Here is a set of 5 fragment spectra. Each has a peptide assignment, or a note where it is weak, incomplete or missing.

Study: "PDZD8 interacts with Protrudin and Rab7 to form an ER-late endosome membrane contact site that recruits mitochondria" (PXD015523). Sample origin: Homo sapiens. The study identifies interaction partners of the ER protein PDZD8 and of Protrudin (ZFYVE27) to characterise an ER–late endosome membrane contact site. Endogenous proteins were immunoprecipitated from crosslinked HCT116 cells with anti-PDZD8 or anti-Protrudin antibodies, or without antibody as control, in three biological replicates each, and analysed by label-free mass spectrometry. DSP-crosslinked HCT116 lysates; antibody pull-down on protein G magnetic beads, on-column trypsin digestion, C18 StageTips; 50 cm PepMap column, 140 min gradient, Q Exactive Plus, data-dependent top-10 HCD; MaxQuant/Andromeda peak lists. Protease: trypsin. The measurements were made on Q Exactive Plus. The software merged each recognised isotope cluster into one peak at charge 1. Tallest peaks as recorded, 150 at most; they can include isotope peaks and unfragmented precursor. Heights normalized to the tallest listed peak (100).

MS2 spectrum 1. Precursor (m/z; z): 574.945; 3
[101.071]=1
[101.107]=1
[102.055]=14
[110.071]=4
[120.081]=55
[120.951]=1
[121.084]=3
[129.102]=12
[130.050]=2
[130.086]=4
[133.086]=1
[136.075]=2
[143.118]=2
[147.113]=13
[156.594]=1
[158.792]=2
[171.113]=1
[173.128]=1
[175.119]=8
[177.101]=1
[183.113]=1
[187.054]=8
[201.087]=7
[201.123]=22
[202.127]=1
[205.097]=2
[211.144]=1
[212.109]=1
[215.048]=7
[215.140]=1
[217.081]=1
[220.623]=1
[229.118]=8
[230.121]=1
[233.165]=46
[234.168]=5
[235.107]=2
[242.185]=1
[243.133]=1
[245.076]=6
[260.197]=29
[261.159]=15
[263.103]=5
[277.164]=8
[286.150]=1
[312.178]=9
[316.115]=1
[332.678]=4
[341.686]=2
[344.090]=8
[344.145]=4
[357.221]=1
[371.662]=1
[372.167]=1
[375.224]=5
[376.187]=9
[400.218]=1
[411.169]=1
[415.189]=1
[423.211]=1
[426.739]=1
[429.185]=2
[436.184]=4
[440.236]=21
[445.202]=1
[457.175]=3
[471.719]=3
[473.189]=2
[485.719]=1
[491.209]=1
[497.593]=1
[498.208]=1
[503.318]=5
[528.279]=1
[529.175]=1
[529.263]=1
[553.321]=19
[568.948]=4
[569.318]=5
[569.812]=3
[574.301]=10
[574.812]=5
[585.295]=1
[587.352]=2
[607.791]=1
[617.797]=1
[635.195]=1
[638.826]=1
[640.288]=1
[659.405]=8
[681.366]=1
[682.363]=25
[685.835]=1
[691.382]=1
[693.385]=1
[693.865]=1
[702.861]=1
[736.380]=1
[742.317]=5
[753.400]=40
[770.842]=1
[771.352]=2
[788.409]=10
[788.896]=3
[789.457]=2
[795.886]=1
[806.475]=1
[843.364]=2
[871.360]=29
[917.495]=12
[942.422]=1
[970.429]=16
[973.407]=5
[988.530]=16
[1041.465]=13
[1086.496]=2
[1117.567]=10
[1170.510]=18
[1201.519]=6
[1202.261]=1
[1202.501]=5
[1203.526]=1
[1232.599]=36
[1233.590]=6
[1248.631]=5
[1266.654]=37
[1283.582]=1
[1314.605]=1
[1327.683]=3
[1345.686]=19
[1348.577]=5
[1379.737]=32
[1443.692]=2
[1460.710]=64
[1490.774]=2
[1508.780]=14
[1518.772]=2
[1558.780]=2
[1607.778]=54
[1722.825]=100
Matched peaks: 175.119 (y1); 312.178 (y2); 156.594 (y2 2+); 440.236 (y3); 220.623 (y3 2+); 553.321 (y4); 277.164 (y4 2+); 682.363 (y5); 341.686 (y5 2+); 753.400 (y6); 426.739 (y7 2+); 1266.654 (y10); 1379.737 (y11); 1508.780 (y12); 215.048 (b2); 344.090 (b3); 457.175 (b4); 742.317 (b6); 371.662 (b6 2+); 871.360 (b7); 436.184 (b7 2+); 970.429 (b8); 485.719 (b8 2+); 1041.465 (b9); 1170.510 (b10); 1283.582 (b11); 423.211 (y3-NH3); 212.109 (y3-NH3 2+); 332.678 (y5-H2O 2+); 681.366 (y11-H2O 2+); 1490.774 (y12-H2O); 187.054 (a2); 843.364 (a7); 1722.825 (precursor); 528.279 (int ELER); 101.071 (Imm-Q); 102.055 (Imm-E); 110.071 (Imm-H)
Suggested sequence: C[Pyro-carbamidomethyl]AELEREVAELQHR
Confidence: 75%
Other candidates: something else 25%

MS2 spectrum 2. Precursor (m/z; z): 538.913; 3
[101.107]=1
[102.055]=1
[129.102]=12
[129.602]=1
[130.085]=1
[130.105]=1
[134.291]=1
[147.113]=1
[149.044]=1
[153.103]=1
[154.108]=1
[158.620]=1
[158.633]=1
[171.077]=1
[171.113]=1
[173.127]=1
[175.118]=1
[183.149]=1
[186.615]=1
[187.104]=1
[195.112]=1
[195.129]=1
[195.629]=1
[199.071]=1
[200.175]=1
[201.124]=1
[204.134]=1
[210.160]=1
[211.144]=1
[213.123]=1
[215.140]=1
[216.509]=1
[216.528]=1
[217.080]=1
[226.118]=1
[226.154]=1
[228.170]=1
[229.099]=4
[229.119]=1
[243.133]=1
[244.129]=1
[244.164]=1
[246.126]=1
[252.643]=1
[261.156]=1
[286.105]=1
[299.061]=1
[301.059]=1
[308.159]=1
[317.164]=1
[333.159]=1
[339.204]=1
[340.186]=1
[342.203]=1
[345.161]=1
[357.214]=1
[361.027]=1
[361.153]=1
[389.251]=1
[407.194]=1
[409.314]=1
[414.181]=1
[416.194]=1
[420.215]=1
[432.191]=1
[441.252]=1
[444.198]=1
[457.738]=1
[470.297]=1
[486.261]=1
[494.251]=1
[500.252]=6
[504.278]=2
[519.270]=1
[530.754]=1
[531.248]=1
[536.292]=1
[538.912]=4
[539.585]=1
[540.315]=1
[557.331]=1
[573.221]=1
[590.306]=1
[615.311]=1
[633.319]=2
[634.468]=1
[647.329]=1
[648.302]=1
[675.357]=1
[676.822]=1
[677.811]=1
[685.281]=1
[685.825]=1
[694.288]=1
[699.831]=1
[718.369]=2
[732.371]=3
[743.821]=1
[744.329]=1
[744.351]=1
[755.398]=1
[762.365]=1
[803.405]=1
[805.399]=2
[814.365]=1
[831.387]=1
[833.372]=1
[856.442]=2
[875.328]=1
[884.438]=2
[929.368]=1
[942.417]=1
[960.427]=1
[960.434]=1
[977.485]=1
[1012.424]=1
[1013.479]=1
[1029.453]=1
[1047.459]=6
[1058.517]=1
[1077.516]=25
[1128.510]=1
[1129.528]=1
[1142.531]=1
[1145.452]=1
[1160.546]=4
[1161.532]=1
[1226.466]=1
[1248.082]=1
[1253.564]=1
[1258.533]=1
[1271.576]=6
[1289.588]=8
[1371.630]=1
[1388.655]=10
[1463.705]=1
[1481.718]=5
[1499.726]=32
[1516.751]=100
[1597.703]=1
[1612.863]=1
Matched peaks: 147.113 (y1); 204.134 (y2); 261.156 (y3); 389.251 (y4); 195.129 (y4 2+); 504.278 (y5); 252.643 (y5 2+); 633.319 (y6); 317.164 (y6 2+); 762.365 (y7); 929.368 (y8); 573.221 (y10 2+); 694.288 (y12 2+); 743.821 (y13 2+); 228.170 (b2); 357.214 (b3); 470.297 (b4); 557.331 (b5); 129.102 (y1-H2O); 130.085 (y1-NH3); 244.129 (y3-NH3); 186.615 (y4-NH3 2+); 615.311 (y6-H2O); 308.159 (y6-H2O 2+); 744.351 (y7-H2O); 831.387 (y8-H3PO4); 416.194 (y8-H3PO4 2+); 960.427 (y9-H3PO4); 1047.459 (y10-H3PO4); 1160.546 (y11-H3PO4); 1289.588 (y12-H3PO4); 685.281 (y12-H2O 2+); 1388.655 (y13-H3PO4); 210.160 (b2-H2O); 211.144 (b2-NH3); 339.204 (b3-H2O); 340.186 (b3-NH3); 755.398 (b7-H3PO4); 884.438 (b8-H3PO4); 1013.479 (b9-H3PO4); 1128.510 (b10-H3PO4); 685.825 (b13-H3PO4 2+); 101.107 (a1); 200.175 (a2); 538.912 (precursor 3+); 102.055 (Imm-E); 130.105 (y1-H2O isotope); 195.629 (y4 2+ isotope); 744.329 (y13 2+ isotope)
Suggested sequence: KVELSES[Phospho]EEDKGGK
Confidence: 90%
Other candidates: KVELS[Phospho]ESEEDKGGK 5%
The peaks do not settle the modification site.

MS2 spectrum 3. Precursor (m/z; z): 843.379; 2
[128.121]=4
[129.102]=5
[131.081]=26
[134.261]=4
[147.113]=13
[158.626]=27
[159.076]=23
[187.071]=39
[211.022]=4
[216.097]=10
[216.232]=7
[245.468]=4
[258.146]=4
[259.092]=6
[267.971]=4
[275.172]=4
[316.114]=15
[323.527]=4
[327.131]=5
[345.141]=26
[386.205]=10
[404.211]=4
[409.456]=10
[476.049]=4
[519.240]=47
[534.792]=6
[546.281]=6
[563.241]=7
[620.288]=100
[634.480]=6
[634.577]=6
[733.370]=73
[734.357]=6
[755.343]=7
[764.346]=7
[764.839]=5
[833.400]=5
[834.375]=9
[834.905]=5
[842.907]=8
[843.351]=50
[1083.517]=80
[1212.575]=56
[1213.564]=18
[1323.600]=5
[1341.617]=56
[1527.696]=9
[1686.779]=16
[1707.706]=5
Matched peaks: 147.113 (y1); 275.172 (y2); 404.211 (y3); 519.240 (y4); 620.288 (y5); 733.370 (y6); 1083.517 (y10); 1212.575 (y11); 1341.617 (y12); 1527.696 (y14); 764.346 (y14 2+); 159.076 (b2); 216.097 (b3); 345.141 (b4); 129.102 (y1-H2O); 258.146 (y2-NH3); 386.205 (y3-H2O); 1323.600 (y12-H2O); 755.343 (y14-H2O 2+); 327.131 (b4-H2O); 131.081 (a2); 834.375 (precursor-H2O 2+); 187.071 (int GE); 259.092 (int EE); 316.114 (int GEE)
Suggested sequence: SAGEEED[Dehydrated]GPVLTDEQK
Confidence: 85%
Other candidates: something else 15%

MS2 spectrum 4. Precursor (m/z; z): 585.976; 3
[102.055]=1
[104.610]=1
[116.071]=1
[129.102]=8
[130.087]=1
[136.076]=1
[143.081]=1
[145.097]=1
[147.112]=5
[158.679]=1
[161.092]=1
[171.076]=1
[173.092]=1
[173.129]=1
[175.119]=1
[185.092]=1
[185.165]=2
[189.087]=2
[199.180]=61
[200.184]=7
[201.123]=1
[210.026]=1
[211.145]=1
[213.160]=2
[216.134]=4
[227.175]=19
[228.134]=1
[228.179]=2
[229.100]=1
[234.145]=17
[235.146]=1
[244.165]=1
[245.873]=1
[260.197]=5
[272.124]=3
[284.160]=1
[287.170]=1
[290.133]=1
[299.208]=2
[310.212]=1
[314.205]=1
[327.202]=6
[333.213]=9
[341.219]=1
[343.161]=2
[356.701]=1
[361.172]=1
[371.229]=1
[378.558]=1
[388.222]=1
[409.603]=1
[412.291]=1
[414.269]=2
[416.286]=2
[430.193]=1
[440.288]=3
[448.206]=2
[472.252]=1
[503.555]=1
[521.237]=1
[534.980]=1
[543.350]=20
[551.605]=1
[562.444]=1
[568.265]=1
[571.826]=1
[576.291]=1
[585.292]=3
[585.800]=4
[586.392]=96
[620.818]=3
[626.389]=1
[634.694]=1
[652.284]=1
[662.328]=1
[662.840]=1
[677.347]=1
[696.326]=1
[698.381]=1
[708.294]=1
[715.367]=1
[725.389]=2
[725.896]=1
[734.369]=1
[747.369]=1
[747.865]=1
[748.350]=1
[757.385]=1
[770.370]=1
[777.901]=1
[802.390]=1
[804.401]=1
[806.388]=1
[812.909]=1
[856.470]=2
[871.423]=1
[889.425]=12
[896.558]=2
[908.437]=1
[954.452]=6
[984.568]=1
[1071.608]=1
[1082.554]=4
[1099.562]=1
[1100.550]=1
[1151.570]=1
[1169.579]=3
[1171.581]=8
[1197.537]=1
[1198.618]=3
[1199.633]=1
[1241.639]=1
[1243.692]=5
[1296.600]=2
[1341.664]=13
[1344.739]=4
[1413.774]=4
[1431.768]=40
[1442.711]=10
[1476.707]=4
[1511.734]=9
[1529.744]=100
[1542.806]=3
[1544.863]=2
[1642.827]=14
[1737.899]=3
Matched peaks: 147.112 (y1); 234.145 (y2); 333.213 (y3); 543.350 (y5); 954.452 (y8); 1082.554 (y9); 1169.579 (y10); 620.818 (y11 2+); 1341.664 (y12); 1442.711 (y13); 1529.744 (y14); 1642.827 (y15); 227.175 (b2); 314.205 (b3); 129.102 (y1-H2O); 130.087 (y1-NH3); 216.134 (y2-H2O); 626.389 (y6-H3PO4); 856.470 (y8-H3PO4); 984.568 (y9-H3PO4); 1071.608 (y10-H3PO4); 1151.570 (y10-H2O); 576.291 (y10-H2O 2+); 571.826 (y11-H3PO4 2+); 1243.692 (y12-H3PO4); 662.328 (y12-H2O 2+); 1344.739 (y13-H3PO4); 1431.768 (y14-H3PO4); 1511.734 (y14-H2O); 1544.863 (y15-H3PO4); 812.909 (y15-H2O 2+); 199.180 (a2); 145.097 (int TA-CO); 161.092 (int ST-CO); 171.076 (int ST-H2O); 173.092 (int TA); 173.129 (int IS-CO); 185.165 (int IV-CO); 189.087 (int ST); 201.123 (int IS); 211.145 (int PI); 213.160 (int IV); 272.124 (int STT-H2O); 287.170 (int ASK); 290.133 (int STT); 310.212 (int PIV); 361.172 (int STTA); 388.222 (int TASK); 102.055 (Imm-E); 200.184 (a2 isotope); 228.179 (b2 isotope); 235.146 (y2 isotope)
Suggested sequence: IISTTASKTET[Phospho]PIVSK
Confidence: 90%
Other candidates: IISTTASKT[Phospho]ETPIVSK 10%
The peaks do not settle the modification site.

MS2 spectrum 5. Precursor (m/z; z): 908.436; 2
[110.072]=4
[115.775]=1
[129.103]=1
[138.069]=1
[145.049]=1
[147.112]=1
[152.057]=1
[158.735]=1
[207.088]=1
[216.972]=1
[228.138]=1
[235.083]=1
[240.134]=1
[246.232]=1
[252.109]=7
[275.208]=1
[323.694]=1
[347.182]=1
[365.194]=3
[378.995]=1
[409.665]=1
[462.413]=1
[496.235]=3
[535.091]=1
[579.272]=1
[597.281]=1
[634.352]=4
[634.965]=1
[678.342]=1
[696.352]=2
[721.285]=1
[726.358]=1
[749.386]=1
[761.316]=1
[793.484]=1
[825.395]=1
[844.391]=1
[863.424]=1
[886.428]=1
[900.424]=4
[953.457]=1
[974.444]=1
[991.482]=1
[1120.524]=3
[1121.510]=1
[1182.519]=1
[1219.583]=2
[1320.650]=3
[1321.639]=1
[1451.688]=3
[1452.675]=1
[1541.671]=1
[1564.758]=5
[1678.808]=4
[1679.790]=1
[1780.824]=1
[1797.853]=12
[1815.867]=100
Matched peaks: 147.112 (y1); 275.208 (y2); 634.352 (y6); 749.386 (y7); 863.424 (y8); 991.482 (y9); 1120.524 (y10); 1219.583 (y11); 1320.650 (y12); 1451.688 (y13); 1564.758 (y14); 1678.808 (y15); 252.109 (b2); 365.194 (b3); 496.235 (b4); 597.281 (b5); 696.352 (b6); 825.395 (b7); 953.457 (b8); 1182.519 (b10); 1541.671 (b14); 129.103 (y1-H2O); 235.083 (b2-NH3); 347.182 (b3-H2O); 579.272 (b5-H2O); 678.342 (b6-H2O); 1815.867 (precursor); 110.072 (Imm-H)
Suggested sequence: HNLMTVEQNN[Deamidated]GSSQKK
Confidence: 85%
Other candidates: HNLMTVEQN[Deamidated]NGSSQKK 5%
The peaks do not settle the modification site.